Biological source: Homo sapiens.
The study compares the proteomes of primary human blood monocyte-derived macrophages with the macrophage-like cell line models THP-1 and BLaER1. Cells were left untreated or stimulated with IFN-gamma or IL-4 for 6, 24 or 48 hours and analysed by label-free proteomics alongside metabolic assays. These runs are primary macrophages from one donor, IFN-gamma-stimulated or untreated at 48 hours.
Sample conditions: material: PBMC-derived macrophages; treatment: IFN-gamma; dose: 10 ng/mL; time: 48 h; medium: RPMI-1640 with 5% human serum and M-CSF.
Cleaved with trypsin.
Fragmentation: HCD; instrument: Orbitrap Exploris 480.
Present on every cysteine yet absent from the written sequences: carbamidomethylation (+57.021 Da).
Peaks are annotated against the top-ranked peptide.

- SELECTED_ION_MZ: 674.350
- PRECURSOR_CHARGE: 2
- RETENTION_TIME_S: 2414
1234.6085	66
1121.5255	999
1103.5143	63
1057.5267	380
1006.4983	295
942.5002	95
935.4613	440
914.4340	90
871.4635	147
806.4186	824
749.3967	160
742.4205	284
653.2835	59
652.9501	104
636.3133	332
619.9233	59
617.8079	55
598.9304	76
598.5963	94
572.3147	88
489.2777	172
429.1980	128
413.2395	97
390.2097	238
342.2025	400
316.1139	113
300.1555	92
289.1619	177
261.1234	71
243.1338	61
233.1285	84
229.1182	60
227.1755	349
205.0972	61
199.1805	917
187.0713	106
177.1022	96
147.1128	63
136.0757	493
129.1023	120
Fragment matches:
- int DA, 187.0713
- a2, 199.1805
- b2, 227.1755
- int LD, 229.1182
- y3, 289.1619
- int LDA, 300.1555
- int DAE, 316.1139
- b3, 342.2025
- y4, 390.2097
- b4, 413.2395
- int LDAE, 429.1980
- y5, 489.2777
- y6-CH4SO, 572.3147
- y12++, 617.8079
- y6, 636.3133
- y8-CH4SO, 742.4205
- y7, 749.3967
- y8, 806.4186
- y9-CH4SO, 871.4635
- y9, 935.4613
- y10-CH4SO, 942.5002
- y10, 1006.4983
- y11-CH4SO, 1057.5267
- y11-H2O, 1103.5143
- y11, 1121.5255
- y12, 1234.6085
Match: LLDAEGLM[+15.9949]VTGGR
ID confidence: 0.99
Chemical formula: C56H98N16O20S; Protein: Apolipoprotein B receptor (APOBR, Q0VD83); Residues: 916-928; Protein's organism: Homo sapiens; Observed mass: 1346.685 Da